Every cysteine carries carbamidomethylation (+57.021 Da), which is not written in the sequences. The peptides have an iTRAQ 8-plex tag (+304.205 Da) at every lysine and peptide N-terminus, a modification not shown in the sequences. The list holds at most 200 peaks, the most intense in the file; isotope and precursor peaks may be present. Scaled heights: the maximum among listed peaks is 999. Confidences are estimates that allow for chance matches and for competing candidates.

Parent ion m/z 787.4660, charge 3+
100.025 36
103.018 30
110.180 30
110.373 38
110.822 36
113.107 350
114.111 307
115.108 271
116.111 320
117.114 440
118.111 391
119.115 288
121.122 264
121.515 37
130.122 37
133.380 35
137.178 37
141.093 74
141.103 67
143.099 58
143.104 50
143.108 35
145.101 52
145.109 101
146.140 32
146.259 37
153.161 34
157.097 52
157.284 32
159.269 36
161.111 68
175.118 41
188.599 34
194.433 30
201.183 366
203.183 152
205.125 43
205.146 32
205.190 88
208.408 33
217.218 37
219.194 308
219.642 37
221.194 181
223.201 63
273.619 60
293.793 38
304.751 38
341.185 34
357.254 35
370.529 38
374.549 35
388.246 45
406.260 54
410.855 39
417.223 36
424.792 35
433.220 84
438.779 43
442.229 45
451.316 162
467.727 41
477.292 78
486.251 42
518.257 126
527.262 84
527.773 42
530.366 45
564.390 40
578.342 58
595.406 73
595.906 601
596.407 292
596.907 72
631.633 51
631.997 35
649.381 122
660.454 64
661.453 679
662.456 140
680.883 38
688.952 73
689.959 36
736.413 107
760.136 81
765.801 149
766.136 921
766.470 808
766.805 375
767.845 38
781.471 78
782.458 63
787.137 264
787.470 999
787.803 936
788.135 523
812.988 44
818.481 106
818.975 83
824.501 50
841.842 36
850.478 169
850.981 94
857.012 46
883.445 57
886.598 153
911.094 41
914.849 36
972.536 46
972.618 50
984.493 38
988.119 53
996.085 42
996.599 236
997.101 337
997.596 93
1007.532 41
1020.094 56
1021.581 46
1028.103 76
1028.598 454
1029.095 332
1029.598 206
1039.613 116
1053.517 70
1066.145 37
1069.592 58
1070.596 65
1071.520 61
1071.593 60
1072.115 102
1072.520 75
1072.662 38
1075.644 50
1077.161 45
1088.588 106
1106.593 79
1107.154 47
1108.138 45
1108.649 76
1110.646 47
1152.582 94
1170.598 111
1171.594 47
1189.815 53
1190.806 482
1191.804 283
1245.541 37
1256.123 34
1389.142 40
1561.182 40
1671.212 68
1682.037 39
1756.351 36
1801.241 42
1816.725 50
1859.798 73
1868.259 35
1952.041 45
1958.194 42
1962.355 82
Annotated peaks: 451.316 y1; 661.453 y3; 1190.806 y5; 595.906 y5++; 688.952 y7++; 812.988 y9++; 406.260 b1; 477.292 b2; 578.342 b3; 649.381 b4; 736.413 b5; 883.445 b6; 984.493 b7; 1071.520 b8; 1170.598 b9; 850.478 b11++; 1007.532 b8-CH4SO; 1053.517 b8-H2O; 1106.593 b9-CH4SO; 1152.582 b9-H2O; 766.136 precursor-CH4SO+++; 781.471 precursor-H2O+++; 787.470 precursor+++; 113.107 reporter; 114.111 reporter; 115.108 reporter; 116.111 reporter; 117.114 reporter; 118.111 reporter; 119.115 reporter; 121.122 reporter; 596.407 y5++ 13C; 596.907 y5++ 13C2; 662.456 y3 13C; 766.470 precursor-CH4SO+++ 13C; 766.805 precursor-CH4SO+++ 13C2; 787.803 precursor+++ 13C; 788.135 precursor+++ 13C2; 850.981 b11++ 13C; 1072.520 b8 13C; 1171.594 b9 13C; 1191.804 y5 13C
Suggested sequence: TATASM[Oxidation]TSVPKPLK (confidence 99%)
Mods: oxidation on M6
Elemental formula: C83[13C]21H182N25[15N]3O30S
Precursor mass error: -6.4 ppm
Backbone bonds with an ion: 11 of 13

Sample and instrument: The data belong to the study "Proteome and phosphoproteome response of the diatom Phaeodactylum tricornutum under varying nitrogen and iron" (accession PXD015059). Sample source (organism): Phaeodactylum tricornutum. Experimental condition: material: cells; fraction: fraction 1. For these measurements the instrument was LTQ Orbitrap Velos.